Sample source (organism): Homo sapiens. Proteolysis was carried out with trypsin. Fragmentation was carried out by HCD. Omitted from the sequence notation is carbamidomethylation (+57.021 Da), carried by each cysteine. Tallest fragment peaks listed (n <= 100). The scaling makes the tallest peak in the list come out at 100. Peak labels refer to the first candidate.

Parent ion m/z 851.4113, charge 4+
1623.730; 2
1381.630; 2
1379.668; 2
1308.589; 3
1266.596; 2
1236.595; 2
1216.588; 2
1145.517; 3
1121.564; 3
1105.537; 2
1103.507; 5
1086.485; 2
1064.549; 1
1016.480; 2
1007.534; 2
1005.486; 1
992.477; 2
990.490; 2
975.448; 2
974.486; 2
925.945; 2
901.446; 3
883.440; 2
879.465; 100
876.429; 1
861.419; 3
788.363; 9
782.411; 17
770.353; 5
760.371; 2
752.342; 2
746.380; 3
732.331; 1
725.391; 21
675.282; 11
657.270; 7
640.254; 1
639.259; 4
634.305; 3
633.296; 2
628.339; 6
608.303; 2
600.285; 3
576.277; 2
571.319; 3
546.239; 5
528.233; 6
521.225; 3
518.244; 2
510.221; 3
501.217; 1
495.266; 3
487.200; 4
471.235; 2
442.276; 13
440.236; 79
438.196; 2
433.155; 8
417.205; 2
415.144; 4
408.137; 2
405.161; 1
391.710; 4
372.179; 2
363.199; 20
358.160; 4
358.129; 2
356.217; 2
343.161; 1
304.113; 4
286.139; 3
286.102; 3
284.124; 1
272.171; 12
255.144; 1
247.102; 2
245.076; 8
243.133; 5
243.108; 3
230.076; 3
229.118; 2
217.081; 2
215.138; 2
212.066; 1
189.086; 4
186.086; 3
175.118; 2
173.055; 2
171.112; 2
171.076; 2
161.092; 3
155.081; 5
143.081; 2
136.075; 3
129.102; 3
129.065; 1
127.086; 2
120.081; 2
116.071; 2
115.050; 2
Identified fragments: y1 175.12, y2 272.17, y4 442.28, y5 571.32, y6 628.34, y7 725.39, y7(2+) 363.20, y8 782.41, y8(2+) 391.71, y9 879.47, y9(2+) 440.24, y11 1064.55, y12 1121.56, y13 1236.60, b2 189.09, b3 304.11, b4 433.16, b5 546.24, b6 675.28, b7 788.36, b8 901.45, b9 1016.48, b10 1145.52, b11 1308.59, y2-NH3 255.14, y10-NH3 990.49, b2-H2O 171.08, b3-H2O 286.10, b4-H2O 415.14, b5-H2O 528.23, b6-H2O 657.27, b7-H2O 770.35, b8-H2O 883.44, a2 161.09, a4 405.16, a5 518.24, a7 760.37, internal-GG 115.05, internal-PG-CO 127.09, internal-PG 155.08, internal-GL 171.11, internal-DG 173.06, internal-GQ 186.09, internal-EL-CO 215.14, internal-TD 217.08, internal-ID 229.12, internal-DGG 230.08, internal-GGQ 243.11, internal-EL 243.13, internal-DE 245.08, internal-PGE 284.12, internal-GLD 286.14, internal-GLDG 343.16, internal-LEI 356.22, internal-DEL 358.16, internal-DEY 408.14, internal-PGPGE 438.20, internal-DELE 487.20, internal-IDEY 521.23, imm(F) 120.08, imm(Y) 136.08
Shortlist:
* STDELEIIDEYIKENGFGLDGGQPGPGEGLPR - high, 99%
Formula: C148H228N38O54 | Intensity explained: 84% | Cleavages seen: 21 of 31 | Protein's organism: Homo sapiens | Precursor neutral mass: 3401.616 Da